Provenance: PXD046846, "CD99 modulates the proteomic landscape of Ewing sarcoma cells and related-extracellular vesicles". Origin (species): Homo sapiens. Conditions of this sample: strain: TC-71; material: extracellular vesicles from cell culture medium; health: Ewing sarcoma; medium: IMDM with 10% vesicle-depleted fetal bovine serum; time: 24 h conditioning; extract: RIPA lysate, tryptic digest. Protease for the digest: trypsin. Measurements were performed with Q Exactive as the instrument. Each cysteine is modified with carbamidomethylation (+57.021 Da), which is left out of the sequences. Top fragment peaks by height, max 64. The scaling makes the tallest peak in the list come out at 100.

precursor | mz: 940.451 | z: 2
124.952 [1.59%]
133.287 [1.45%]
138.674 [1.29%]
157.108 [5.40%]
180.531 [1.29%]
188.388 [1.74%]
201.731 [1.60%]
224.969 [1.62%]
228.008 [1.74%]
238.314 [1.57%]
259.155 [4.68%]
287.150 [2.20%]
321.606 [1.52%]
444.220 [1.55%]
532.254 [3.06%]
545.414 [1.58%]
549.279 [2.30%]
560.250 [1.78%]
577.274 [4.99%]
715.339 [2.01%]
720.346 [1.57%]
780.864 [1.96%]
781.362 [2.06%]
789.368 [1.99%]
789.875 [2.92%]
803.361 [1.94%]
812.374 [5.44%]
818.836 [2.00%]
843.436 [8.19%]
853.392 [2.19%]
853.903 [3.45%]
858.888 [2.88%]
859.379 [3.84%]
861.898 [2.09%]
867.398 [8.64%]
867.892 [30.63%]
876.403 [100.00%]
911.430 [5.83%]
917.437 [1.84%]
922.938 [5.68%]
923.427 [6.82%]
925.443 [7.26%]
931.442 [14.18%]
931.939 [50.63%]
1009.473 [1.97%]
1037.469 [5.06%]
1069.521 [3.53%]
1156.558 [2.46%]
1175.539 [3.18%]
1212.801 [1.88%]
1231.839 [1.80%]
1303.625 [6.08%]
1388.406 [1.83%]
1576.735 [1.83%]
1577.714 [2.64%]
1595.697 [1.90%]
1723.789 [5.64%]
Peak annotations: nothing assigned
Likeliest peptide: unassigned